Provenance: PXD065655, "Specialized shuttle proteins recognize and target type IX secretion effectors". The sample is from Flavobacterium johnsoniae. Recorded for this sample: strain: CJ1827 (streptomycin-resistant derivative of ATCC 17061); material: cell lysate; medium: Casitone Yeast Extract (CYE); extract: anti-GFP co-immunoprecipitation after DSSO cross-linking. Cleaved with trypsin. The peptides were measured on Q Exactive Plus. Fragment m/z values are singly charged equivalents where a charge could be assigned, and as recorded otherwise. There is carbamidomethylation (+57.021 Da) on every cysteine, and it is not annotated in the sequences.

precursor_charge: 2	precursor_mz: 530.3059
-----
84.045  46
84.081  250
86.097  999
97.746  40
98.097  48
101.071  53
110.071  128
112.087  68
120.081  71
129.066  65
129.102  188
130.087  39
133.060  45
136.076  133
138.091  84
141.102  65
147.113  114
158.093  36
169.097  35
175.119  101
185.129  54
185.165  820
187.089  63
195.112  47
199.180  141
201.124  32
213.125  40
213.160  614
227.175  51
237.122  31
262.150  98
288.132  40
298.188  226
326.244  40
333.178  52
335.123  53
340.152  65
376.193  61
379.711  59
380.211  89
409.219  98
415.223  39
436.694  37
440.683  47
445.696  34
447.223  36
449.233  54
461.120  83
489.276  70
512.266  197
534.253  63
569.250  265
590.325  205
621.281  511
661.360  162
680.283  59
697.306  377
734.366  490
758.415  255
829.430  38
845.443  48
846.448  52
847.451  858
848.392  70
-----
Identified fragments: 84.045 is imm(E-H2O); 84.081 is imm(K-NH3); 86.097 is imm(L/I); 129.102 is y1-H2O; 130.087 is y1-NH3; 147.113 is y1; 185.165 is a2; 199.180 is int(II-CO); 201.124 is int(LS); 213.160 is b2; 227.175 is int(II); 326.244 is b3; 333.178 is y3; 415.223 is y8-H2O++; 447.223 is y4; 534.253 is y5; 621.281 is y6; 734.366 is y7; 847.451 is y8
Sequences that fit: {"VIILSSNGEK": "secure"}
PTMs: none; Elemental formula: C46H82N12O16; Calculated monoisotopic mass: 1058.5972 Da; Explained intensity: 57%; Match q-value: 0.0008; Neutral mass: 1058.597 Da; Order not shown by the fragments: V1-I2, G8-E9